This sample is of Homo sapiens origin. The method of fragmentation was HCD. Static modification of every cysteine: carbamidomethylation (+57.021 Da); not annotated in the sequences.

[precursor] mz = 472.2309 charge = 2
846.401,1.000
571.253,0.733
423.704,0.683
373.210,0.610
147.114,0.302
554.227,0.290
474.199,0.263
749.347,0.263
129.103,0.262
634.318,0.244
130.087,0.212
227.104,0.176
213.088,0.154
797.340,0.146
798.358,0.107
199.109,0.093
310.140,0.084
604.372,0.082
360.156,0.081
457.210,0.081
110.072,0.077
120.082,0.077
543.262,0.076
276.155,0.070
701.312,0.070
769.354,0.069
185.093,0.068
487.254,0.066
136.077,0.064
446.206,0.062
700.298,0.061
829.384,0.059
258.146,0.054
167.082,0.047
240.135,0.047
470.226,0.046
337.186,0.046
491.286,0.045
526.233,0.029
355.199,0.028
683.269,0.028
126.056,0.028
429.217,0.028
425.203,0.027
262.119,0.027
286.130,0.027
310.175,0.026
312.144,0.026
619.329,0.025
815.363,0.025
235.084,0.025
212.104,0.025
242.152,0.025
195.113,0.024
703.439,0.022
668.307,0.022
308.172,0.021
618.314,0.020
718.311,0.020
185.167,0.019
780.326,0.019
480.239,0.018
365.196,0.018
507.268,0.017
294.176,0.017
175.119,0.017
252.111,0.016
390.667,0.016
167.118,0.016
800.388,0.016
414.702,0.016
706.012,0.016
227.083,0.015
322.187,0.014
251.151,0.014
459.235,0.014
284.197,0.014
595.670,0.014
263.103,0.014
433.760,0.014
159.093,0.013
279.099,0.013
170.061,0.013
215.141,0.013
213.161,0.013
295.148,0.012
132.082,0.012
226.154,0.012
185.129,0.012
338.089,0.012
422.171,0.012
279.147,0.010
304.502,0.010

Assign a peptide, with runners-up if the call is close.
PPDFNPEK
Est. probability: 0.99

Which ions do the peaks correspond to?
846.401 (y7) | 571.253 (b5) | 423.704 (y7++) | 373.210 (y3) | 147.114 (y1) | 554.227 (b5-NH3) | 474.199 (PDFN internal) | 749.347 (y6) | 129.103 (y1-H2O) | 634.318 (y5) | 130.087 (y1-NH3) | 227.104 (PE internal) | 213.088 (PD internal) | 797.340 (b7) | 199.109 (PE-CO internal) | 310.140 (b3) | 360.156 (PDF internal) | 457.210 (b4) | 120.082 (F immonium) | 543.262 (a5) | 276.155 (y2) | 769.354 (a7) | 185.093 (PD-CO internal) | 487.254 (y4) | 700.298 (PDFNPE internal) | 829.384 (y7-NH3) | 258.146 (y2-H2O) | 470.226 (y4-NH3) | 355.199 (y3-H2O) | 429.217 (a4) | 262.119 (FN internal) | 212.104 (NP internal) | 195.113 (b2) | 668.307 (b6) | 780.326 (b7-NH3) | 167.118 (a2) | 414.702 (y7-H2O++) | 263.103 (DF internal)

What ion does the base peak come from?
That peak, m/z 846.401, is y7: the last 7 residues (PDFNPEK), charge 1+.

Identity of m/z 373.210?
m/z 373.210 is identified as y3, representing the last 3 residues (PEK), charge 1+.